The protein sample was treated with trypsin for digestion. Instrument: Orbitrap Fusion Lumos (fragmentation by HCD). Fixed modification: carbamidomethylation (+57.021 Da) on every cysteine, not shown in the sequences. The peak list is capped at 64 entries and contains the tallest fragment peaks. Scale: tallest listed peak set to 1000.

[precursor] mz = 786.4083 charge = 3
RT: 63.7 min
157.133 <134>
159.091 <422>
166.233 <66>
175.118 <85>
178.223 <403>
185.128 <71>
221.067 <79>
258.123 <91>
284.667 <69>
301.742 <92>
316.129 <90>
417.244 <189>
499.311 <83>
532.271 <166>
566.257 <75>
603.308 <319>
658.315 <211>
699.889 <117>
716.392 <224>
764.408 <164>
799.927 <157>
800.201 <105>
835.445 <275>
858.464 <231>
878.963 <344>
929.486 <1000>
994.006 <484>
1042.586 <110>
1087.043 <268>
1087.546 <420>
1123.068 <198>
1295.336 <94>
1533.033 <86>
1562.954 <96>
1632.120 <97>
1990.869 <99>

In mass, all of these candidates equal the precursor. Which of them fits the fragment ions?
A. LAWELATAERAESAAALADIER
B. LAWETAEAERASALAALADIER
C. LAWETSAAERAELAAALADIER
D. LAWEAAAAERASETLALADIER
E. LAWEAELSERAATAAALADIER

C fits best.

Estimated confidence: firm
Peak annotations: 175.118 [y(1)]; 417.244 [y(3)]; 532.271 [y(4)]; 603.308 [y(5)]; 716.392 [y(6)]; 858.464 [y(8)]; 1042.586 [y(10)]; 699.889 [y(13)^2+]; 764.408 [y(14)^2+]; 799.927 [y(15)^2+]; 835.445 [y(16)^2+]; 878.963 [y(17)^2+]; 929.486 [y(18)^2+]; 994.006 [y(19)^2+]; 1087.043 [y(20)^2+]; 185.128 [b(2)]; 658.315 [b(12)^2+]; 258.123 [y(4)-NH3^2+]; 157.133 [a(2)]; 316.129 [internal WE]; 159.091 [immonium W]; 1087.546 [y(20)^2+ isotope]